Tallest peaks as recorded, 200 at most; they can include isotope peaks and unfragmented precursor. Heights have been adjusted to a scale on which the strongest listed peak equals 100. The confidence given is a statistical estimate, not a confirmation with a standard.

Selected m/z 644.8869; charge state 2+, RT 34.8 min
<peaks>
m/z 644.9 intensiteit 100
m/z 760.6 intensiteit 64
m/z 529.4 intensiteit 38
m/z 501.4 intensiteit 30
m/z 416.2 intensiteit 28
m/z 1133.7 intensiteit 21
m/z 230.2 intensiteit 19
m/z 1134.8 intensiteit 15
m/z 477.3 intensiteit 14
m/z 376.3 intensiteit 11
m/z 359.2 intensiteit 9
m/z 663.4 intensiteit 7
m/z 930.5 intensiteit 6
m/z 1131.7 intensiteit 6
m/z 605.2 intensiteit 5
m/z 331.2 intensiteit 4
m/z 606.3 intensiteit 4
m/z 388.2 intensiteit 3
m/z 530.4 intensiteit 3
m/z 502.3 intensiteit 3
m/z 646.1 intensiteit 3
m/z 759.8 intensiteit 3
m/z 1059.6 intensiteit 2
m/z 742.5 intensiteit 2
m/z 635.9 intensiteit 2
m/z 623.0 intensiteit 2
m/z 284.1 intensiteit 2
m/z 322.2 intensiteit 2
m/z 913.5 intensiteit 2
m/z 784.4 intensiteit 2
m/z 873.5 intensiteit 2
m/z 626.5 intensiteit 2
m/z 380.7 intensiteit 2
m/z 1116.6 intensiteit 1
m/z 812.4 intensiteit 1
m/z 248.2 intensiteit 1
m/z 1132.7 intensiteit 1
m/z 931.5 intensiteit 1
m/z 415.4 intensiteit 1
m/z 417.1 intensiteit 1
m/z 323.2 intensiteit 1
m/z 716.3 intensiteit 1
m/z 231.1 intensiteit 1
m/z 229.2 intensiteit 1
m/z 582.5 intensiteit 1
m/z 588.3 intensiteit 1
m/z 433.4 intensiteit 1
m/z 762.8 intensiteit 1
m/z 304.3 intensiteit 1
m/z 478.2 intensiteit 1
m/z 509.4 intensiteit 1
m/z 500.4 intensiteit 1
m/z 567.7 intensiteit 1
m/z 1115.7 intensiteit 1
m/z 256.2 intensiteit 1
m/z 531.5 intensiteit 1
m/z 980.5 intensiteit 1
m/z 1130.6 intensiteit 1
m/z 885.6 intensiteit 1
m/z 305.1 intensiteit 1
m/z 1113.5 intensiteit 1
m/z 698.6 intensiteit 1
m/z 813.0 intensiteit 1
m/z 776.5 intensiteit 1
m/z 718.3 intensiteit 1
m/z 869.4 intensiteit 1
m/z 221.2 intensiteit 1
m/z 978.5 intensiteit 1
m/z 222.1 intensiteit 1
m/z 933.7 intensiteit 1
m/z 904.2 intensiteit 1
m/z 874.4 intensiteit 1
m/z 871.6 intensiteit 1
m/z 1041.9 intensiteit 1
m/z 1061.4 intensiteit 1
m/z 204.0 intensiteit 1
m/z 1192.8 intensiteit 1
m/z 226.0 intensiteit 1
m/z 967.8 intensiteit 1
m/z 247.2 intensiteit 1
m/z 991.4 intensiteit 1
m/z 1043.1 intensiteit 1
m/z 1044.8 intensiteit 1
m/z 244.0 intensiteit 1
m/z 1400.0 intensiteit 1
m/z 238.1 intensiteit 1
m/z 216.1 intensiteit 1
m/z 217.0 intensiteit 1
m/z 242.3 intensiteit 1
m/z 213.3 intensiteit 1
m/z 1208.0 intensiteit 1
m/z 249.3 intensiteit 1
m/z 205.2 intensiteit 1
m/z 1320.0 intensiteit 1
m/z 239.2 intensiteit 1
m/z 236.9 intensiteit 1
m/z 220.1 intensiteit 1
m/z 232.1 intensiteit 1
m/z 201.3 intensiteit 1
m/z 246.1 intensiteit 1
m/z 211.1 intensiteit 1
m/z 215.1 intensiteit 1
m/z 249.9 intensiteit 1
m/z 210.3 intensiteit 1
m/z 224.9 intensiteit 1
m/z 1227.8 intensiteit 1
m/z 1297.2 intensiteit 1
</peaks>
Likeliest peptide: (tmt)-EGIPWTK(tmt) (99%)
Mods: a TMT 6/10/11-plex tag on the N-terminus and a TMT 6/10/11-plex tag on K7
Monoisotopic mass: 1287.7593 Da
Error: -0.0 ppm
Bond coverage: 6 of 6
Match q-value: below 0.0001
Observed mass: 1287.759 Da
Residues whose order the peaks leave open: none
Ions assigned: 331.2 -> a1; 359.2 -> b1; 376.3 -> y1; 380.7 -> y4^2; 388.2 -> a2; 416.2 -> b2; 417.1 -> b2 isotope; 477.3 -> y2; 478.2 -> y2 isotope; 501.4 -> a3; 529.4 -> b3; 530.4 -> b3 isotope; 626.5 -> b4; 635.9 -> prec-H2O^2; 663.4 -> y3; 742.5 -> y4-H2O; 760.6 -> y4; 784.4 -> a5; 812.4 -> b5; 873.5 -> y5; 874.4 -> y5 isotope; 930.5 -> y6; 931.5 -> y6 isotope

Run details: The origin of the sample is Mus musculus. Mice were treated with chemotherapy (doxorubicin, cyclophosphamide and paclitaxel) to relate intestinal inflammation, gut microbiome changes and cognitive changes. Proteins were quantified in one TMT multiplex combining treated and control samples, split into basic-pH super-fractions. Protease for the digest: trypsin. The peptides were measured on Orbitrap Eclipse. The fragment scans are low resolution (about ±0.5 m/z).